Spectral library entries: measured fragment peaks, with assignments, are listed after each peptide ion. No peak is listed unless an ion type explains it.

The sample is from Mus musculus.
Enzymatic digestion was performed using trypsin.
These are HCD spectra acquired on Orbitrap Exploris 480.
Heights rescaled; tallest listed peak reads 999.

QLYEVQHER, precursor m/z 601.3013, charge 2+
136.0757	999	imm(Y)
175.1196	152	y1
214.1553	133	a2
569.2829	143	y4
592.3027	153	p-H2O 2+
592.7922	137	p-NH3 2+
668.3500	156	y5
797.3918	126	y6
960.4560	378	y7
ID confidence: very high

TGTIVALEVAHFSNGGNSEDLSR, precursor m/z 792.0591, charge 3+
175.1197	344	y1
242.1142	472	b3-H2O
260.1236	793	b3
314.1706	219	internal-ALE
355.1994	429	b4-H2O
375.2347	301	y3
413.2390	231	internal-VALE
490.2610	212	y4
525.3036	213	b6-H2O
710.3156	552	y13 2+
745.8369	284	y14 2+
916.4291	364	y17 2+
934.4294	389	y9
943.4376	303	y18-NH3 2+
951.9419	792	y18 2+
1001.4901	999	y19 2+
1058.0297	246	y20 2+
1058.5265	357	y20 2+ 13C
1135.4926	882	y11
1282.5543	964	y12
1419.6321	542	y13
1490.6497	373	y14
ID confidence: very high

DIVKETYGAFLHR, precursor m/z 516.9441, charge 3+
175.1190	556	y1
201.1235	999	a2
229.1191	226	b2
312.1781	375	y2
425.2624	451	y3
572.3312	474	y4
700.3846	612	y6
1093.5521	217	y9
ID confidence: very high

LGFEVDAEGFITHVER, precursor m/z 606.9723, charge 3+
171.1125	205	b2
175.1197	264	y1
177.1026	424	internal-GF-CO
187.0704	240	internal-DA
205.0987	202	internal-GF
229.1180	158	internal-EV
249.1227	357	internal-FE-CO
277.1194	360	internal-FE
334.1398	375	internal-GFE
540.2869	187	y4
579.7973	310	y10 2+
637.3156	304	y11 2+
641.3356	999	y5
686.8342	151	y12 2+
754.4175	667	y6
901.4966	256	y7
941.4919	136	y8-NH3
958.5197	902	y8
1087.5570	441	y9
1158.5892	235	y10
1273.6240	435	y11
ID confidence: very high